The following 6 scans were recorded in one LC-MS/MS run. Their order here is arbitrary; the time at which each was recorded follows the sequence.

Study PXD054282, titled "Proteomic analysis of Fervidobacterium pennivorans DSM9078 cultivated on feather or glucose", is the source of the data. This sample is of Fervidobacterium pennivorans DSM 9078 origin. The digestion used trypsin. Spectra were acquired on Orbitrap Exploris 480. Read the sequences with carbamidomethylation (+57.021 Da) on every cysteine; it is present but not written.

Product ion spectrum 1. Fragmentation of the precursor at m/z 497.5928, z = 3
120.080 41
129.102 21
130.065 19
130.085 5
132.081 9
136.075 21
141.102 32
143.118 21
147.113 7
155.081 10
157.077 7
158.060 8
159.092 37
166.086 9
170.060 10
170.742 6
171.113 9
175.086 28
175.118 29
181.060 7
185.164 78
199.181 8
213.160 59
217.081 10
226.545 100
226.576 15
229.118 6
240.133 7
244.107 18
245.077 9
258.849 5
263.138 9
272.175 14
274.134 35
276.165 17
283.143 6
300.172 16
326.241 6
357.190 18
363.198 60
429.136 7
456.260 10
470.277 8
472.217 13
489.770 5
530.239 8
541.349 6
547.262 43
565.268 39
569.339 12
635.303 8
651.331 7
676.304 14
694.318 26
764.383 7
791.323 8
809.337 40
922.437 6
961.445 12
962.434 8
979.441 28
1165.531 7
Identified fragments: 175.118 [y1], 276.165 [y2], 363.198 [y3], 565.268 [y4], 283.143 [y4++], 694.318 [y5], 809.337 [y6], 922.437 [y7], 979.441 [y8], 1165.531 [y9], 213.160 [b2], 326.241 [b3], 569.339 [b5], 547.262 [y4-H2O], 274.134 [y4-H2O++], 676.304 [y5-H2O], 791.323 [y6-H2O], 961.445 [y8-H2O], 962.434 [y8-NH3], 185.164 [a2], 541.349 [a5], 143.118 [GI-CO internal], 171.113 [GI internal], 217.081 [DE-CO internal], 229.118 [ID internal], 244.107 [WG internal], 245.077 [DE internal], 357.190 [IWG internal], 470.277 [IIWG internal], 472.217 [WGID internal], 159.092 [W immonium]
Call: VIIWGIDEW[Oxidation]STR
Assignment confidence: probable
Lower-ranked matches: none in contention
Recorded at 80.9 min

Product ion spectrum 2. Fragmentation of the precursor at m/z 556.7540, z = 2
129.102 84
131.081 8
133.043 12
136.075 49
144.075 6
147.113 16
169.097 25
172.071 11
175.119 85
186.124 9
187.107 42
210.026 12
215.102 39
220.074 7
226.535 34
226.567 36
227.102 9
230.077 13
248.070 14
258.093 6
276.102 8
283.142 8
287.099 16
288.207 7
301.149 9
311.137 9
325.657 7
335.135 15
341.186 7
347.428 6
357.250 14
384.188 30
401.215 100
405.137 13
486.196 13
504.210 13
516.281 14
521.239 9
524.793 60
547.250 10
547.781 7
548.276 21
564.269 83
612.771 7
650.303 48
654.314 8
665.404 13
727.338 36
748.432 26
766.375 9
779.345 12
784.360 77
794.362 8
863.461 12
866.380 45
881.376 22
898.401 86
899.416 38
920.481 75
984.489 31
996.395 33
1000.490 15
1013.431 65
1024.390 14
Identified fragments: 175.119 [y1], 401.215 [y3], 564.269 [y4], 727.338 [y5], 784.360 [y6], 898.401 [y7], 1013.431 [y8], 215.102 [b2], 384.188 [y3-NH3], 547.250 [y4-NH3], 881.376 [y7-NH3], 996.395 [y8-NH3], 311.137 [b3-H2O], 187.107 [a2], 301.149 [a3], 144.075 [NG-CO internal], 172.071 [NG internal], 227.102 [PE internal], 230.077 [DN internal], 287.099 [DNG internal], 335.135 [NGY internal], 136.075 [Y immonium]
Call: VDNGYYPER
Assignment confidence: confident
Lower-ranked matches: none in contention
Recorded at 26.4 min

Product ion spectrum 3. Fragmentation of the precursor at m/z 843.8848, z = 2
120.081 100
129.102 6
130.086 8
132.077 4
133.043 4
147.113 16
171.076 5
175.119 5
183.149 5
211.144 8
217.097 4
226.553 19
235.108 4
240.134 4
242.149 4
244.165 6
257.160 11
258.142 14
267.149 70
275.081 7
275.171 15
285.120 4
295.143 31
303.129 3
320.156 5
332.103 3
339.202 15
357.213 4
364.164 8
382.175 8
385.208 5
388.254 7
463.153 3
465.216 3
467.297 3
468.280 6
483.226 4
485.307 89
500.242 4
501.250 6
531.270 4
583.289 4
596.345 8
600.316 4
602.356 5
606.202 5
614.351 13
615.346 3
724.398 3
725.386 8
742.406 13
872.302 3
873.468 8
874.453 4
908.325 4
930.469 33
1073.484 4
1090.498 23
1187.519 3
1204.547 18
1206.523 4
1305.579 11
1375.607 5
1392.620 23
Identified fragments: 147.113 [y1], 275.171 [y2], 388.254 [y3], 485.307 [y4], 614.351 [y5], 742.406 [y6], 930.469 [y8], 1090.498 [y9], 1204.547 [y10], 1305.579 [y11], 1392.620 [y12], 295.143 [b2], 382.175 [b3], 483.226 [b4], 129.102 [y1-H2O], 130.086 [y1-NH3], 257.160 [y2-H2O], 258.142 [y2-NH3], 467.297 [y4-H2O], 468.280 [y4-NH3], 724.398 [y6-H2O], 725.386 [y6-NH3], 1187.519 [y10-NH3], 364.164 [b3-H2O], 465.216 [b4-H2O], 267.149 [a2], 183.149 [PL-CO internal], 211.144 [PL internal], 217.097 [FS-H2O internal], 235.108 [FS internal], 242.149 [LQ internal], 275.081 [NC internal], 285.120 [STN-H2O internal], 303.129 [STN internal], 332.103 [NCG internal], 339.202 [PLQ internal], 120.081 [F immonium], 133.043 [C(cam) immonium]
Call: FFSTNCGMQEPLQK
Assignment confidence: confident
Lower-ranked matches: none in contention
Recorded at 56.5 min

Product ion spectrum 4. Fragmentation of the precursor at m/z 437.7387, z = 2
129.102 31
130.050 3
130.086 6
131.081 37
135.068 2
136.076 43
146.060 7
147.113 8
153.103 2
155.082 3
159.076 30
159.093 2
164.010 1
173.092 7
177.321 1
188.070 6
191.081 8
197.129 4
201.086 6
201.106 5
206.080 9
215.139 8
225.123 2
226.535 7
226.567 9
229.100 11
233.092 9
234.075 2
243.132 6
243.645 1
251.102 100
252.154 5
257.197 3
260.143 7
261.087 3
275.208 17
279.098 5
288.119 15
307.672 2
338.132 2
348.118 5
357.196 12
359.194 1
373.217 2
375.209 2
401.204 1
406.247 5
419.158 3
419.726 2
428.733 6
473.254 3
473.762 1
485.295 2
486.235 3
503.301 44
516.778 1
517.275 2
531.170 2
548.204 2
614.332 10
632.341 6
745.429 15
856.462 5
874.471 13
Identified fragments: 147.113 [y1], 275.208 [y2], 406.247 [y3], 503.301 [y4], 252.154 [y4++], 632.341 [y5], 745.429 [y6], 373.217 [y6++], 243.132 [b2], 129.102 [y1-H2O], 130.086 [y1-NH3], 257.197 [y2-H2O], 614.332 [y5-H2O], 307.672 [y5-H2O++], 225.123 [b2-H2O], 215.139 [a2], 428.733 [p-H2O++], 874.471 [p], 357.196 [PMK internal], 486.235 [EPMK internal]
Call: ELEPMKK
Assignment confidence: confident
Lower-ranked matches: none in contention
Recorded at 40.0 min

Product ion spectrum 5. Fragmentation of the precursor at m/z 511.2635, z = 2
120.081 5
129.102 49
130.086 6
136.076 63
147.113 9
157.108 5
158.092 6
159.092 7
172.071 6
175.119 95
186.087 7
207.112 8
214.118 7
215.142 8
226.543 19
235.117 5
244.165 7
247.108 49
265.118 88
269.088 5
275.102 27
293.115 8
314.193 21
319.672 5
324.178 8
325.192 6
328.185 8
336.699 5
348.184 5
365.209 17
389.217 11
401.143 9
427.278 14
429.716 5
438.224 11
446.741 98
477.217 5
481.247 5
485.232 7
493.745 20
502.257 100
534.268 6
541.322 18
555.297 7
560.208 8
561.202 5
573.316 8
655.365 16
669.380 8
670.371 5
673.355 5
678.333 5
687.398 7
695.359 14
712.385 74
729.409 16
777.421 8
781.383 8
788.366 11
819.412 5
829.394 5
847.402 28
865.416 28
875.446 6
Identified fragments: 175.119 [y1], 336.699 [y5++], 729.409 [y6], 365.209 [y6++], 446.741 [y7++], 293.115 [b2], 847.402 [b7], 157.108 [y1-H2O], 158.092 [y1-NH3], 314.193 [y2-NH3], 427.278 [y3-NH3], 541.322 [y4-NH3], 655.365 [y5-NH3], 328.185 [y5-NH3++], 712.385 [y6-NH3], 875.446 [y7-NH3], 438.224 [y7-NH3++], 275.102 [b2-H2O], 560.208 [b5-H2O], 829.394 [b7-H2O], 265.118 [a2], 819.412 [a7], 502.257 [p-H2O++], 172.071 [GN internal], 136.076 [Y immonium]
Call: EYGNNIRR
Assignment confidence: confident
Lower-ranked matches: none in contention
Recorded at 29.6 min

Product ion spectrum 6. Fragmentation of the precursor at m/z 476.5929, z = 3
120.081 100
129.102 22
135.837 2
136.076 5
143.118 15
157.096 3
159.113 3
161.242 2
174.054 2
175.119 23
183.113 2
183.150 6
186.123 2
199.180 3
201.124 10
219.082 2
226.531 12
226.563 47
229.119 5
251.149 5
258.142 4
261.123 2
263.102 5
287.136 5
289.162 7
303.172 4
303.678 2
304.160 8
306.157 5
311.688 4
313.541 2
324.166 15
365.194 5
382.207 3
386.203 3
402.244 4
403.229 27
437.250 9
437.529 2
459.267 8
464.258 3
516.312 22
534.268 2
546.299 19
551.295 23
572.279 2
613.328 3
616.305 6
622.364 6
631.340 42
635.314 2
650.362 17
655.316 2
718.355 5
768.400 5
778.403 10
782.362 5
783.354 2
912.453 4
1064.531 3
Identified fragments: 175.119 [y1], 304.160 [y2], 403.229 [y3], 516.312 [y4], 631.340 [y5], 778.403 [y6], 324.166 [b3], 437.250 [b4], 551.295 [b5], 650.362 [b6], 912.453 [b8], 287.136 [y2-NH3], 386.203 [y3-NH3], 613.328 [y5-H2O], 306.157 [b3-H2O], 534.268 [b5-NH3], 159.113 [a2], 622.364 [a6], 201.124 [DI-CO internal], 229.119 [DI internal], 251.149 [HL internal], 263.102 [FD internal], 365.194 [HLN internal], 464.258 [VHLN internal], 120.081 [F immonium]
Call: SVHLNVFDIVER
Assignment confidence: confident
Lower-ranked matches: none in contention
Recorded at 75.1 min